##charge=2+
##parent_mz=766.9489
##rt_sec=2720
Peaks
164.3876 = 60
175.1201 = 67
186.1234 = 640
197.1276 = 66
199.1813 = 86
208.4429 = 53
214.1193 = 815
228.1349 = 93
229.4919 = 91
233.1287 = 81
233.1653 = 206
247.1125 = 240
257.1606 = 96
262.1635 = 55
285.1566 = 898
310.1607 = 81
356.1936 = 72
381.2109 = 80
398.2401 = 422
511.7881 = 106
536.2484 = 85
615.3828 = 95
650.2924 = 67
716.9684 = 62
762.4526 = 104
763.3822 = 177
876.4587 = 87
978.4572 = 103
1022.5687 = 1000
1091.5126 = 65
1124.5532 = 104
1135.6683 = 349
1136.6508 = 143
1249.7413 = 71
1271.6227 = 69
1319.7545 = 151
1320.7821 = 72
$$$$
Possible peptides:
#1 NVAILPYFQNLLK (99%)
Chemical formula: C74H117N17O18 | Monoisotopic mass: 1531.8762 Da | Error: +4.6 ppm | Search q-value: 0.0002 | Precursor neutral mass: 1531.883 Da | Stretches of unproven order: N1-V2, P6-Y7, Q9-K13
Labelled peaks: a2 at 186.1234, b2 at 214.1193, internal NL at 228.1349, a3 at 257.1606, b3 at 285.1566, internal QNL at 356.1936, b4-NH3 at 381.2109, b4 at 398.2401, y8++ at 511.7881, internal PYFQ at 536.2484, y5 at 615.3828, internal PYFQN at 650.2924, y6 at 762.4526, internal PYFQNL at 763.3822, y8 at 1022.5687

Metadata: The sample: organism: Plasmodium falciparum; strain: NF54; extract: streptavidin pull-down of biotinylated proteins; method: nanoLC-MS/MS Orbitrap Exploris 480 DDA positive mode. Protein cleavage by trypsin. How were the ions fragmented? By HCD.